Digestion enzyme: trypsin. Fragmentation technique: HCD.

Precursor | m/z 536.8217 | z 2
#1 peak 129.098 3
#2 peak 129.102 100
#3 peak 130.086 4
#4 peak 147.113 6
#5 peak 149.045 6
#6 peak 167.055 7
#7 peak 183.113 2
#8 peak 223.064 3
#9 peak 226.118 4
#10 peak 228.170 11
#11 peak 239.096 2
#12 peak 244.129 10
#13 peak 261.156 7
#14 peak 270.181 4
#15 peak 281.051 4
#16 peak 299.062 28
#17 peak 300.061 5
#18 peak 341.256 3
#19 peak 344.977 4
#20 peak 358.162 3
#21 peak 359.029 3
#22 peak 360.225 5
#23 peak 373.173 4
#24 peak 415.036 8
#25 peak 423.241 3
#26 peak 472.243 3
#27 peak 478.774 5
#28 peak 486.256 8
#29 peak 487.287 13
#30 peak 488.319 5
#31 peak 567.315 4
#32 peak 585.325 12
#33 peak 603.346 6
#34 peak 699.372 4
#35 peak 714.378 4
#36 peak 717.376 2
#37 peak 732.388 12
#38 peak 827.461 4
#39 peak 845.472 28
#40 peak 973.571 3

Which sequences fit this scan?
VKIEDKVNK 99%

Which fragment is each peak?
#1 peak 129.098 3 ?
#2 peak 129.102 100 y_1-H2O
#3 peak 130.086 4 y_1-NH3
#4 peak 147.113 6 y_1
#5 peak 149.045 6 ?
#6 peak 167.055 7 ?
#7 peak 183.113 2 ?
#8 peak 223.064 3 ?
#9 peak 226.118 4 ?
#10 peak 228.170 11 b_2
#11 peak 239.096 2 ?
#12 peak 244.129 10 y_2-NH3
#13 peak 261.156 7 y_2
#14 peak 270.181 4 ?
#15 peak 281.051 4 ?
#16 peak 299.062 28 ?
#17 peak 300.061 5 ?
#18 peak 341.256 3 b_3
#19 peak 344.977 4 ?
#20 peak 358.162 3 int. IED
#21 peak 359.029 3 ?
#22 peak 360.225 5 y_3
#23 peak 373.173 4 int. EDK
#24 peak 415.036 8 ?
#25 peak 423.241 3 y_7 2+
#26 peak 472.243 3 int. EDKV
#27 peak 478.774 5 y_8-NH3 2+
#28 peak 486.256 8 int. KIED
#29 peak 487.287 13 y_8 2+
#30 peak 488.319 5 y_4
#31 peak 567.315 4 b_5-H2O
#32 peak 585.325 12 b_5
#33 peak 603.346 6 y_5
#34 peak 699.372 4 ?
#35 peak 714.378 4 y_6-H2O
#36 peak 717.376 2 ?
#37 peak 732.388 12 y_6
#38 peak 827.461 4 y_7-H2O
#39 peak 845.472 28 y_7
#40 peak 973.571 3 y_8

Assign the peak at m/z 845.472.
m/z 845.472 = y_7; the last 7 residues (IEDKVNK), charge 1+.

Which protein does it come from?
Myomesin-3 (MYOM3, Q5VTT5), residues 945 to 953.